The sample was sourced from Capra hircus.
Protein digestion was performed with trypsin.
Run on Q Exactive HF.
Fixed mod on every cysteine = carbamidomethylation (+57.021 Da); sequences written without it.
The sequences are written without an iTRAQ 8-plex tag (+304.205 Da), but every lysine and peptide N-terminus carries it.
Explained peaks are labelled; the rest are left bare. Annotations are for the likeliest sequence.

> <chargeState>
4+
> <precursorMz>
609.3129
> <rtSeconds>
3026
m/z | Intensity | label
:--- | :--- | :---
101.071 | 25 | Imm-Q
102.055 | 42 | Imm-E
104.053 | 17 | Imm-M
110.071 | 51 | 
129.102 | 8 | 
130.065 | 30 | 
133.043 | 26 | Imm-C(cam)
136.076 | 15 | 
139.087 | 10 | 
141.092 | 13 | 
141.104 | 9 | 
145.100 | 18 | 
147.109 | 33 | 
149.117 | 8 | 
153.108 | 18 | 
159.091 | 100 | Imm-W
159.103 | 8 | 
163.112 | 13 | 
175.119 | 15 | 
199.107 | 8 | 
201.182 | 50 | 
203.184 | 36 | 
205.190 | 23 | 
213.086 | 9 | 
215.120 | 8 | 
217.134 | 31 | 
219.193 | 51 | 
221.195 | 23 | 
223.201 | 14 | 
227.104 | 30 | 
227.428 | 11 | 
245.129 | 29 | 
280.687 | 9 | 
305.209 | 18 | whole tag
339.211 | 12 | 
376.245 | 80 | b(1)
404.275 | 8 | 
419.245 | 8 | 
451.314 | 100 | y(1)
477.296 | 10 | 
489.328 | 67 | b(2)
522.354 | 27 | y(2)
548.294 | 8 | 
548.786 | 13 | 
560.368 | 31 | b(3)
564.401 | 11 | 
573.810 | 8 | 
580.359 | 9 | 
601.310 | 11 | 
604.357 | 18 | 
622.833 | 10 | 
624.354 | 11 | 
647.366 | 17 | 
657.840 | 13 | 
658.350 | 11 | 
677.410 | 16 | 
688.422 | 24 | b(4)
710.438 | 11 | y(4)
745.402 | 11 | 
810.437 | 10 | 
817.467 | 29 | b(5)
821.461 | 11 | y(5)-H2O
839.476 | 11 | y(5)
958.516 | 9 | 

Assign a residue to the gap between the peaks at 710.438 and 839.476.
A difference of 129.038 is observed; it matches glutamate (E), residue mass 129.043.

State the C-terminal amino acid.
That is lysine (K).

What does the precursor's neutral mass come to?
2433.222 Da. Working: subtract the proton mass 1.00728 from the m/z, then multiply by 4.

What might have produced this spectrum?
1) ALAQEWGCPFMETSAK (near certain, 99%)

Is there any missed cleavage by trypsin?
It has none.